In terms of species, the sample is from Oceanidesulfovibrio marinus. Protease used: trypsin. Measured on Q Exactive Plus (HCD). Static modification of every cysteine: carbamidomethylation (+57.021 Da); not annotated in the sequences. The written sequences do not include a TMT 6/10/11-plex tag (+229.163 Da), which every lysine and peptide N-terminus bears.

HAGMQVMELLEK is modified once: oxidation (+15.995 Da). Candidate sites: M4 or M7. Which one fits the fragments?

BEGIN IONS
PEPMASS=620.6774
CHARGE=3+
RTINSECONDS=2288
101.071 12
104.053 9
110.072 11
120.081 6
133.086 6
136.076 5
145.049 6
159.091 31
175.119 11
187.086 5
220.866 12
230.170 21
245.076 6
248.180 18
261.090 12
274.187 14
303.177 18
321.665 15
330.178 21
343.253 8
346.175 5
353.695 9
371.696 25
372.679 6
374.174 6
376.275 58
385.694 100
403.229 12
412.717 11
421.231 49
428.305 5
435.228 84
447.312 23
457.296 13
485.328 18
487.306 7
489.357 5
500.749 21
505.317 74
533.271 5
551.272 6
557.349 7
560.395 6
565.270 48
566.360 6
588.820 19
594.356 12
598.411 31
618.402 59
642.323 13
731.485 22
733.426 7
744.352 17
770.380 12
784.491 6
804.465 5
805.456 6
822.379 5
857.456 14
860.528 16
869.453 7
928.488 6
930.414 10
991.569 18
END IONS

The site of modification is M4; the peptide is HAGM[Oxidation]QVMELLEK. Modification at M4 explains b5²⁺ at 385.694, b6²⁺ at 435.228 and y6 at 991.569; modification at M7 does not.

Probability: 99%
Interpreted peaks:
101.071 → immonium Q
104.053 → immonium M
110.072 → immonium H
230.170 → intact tag
261.090 → internal ME
321.665 → b4²⁺
374.174 → internal MEL
376.275 → y1
385.694 → b5²⁺
435.228 → b6²⁺
487.306 → y2-H2O
500.749 → b7²⁺
505.317 → y2
565.270 → b8²⁺
618.402 → y3
642.323 → b4
731.485 → y4
770.380 → b5
805.456 → b6-CH4SO
860.528 → y5
869.453 → b6
991.569 → y6